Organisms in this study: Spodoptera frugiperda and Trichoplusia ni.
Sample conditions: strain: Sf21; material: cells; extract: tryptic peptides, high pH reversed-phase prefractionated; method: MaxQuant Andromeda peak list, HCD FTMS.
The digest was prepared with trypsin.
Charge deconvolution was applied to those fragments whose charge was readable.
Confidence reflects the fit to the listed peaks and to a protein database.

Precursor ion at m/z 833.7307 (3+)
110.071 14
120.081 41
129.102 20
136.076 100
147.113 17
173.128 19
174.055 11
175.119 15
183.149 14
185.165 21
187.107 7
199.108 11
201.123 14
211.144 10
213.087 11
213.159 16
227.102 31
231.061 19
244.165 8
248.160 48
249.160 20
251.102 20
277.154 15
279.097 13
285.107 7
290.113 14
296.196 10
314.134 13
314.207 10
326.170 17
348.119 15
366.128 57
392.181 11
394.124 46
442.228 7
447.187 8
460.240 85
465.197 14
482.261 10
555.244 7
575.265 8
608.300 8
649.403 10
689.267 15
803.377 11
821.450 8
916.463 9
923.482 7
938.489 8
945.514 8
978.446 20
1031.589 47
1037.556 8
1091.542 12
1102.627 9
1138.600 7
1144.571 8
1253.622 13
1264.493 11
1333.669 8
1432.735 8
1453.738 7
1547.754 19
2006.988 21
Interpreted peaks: y1 147.113 | y2 248.160 | y4 460.240 | y5 575.265 | y7 803.377 | y8 916.463 | y10 1144.571 | y18 2006.988 | b2 231.061 | b3 394.124 | y1-H2O 129.102 | y4-H2O 442.228 | a3 366.128 | int PDT 314.134 | int VPE 326.170 | imm H 110.071 | imm Y 136.076
Putative IDs:
  DN[+0.9840]YVPEVSALEHDIIEVDPDTK: strong
Mods: deamidation on N2 | Mass error: +0.1 ppm | Share of listed intensity explained: 44% | Measured neutral mass: 2498.170 Da | Stretches of unproven order: D1-N2, P5-H12, D13-I14, E16-V17, P19-D20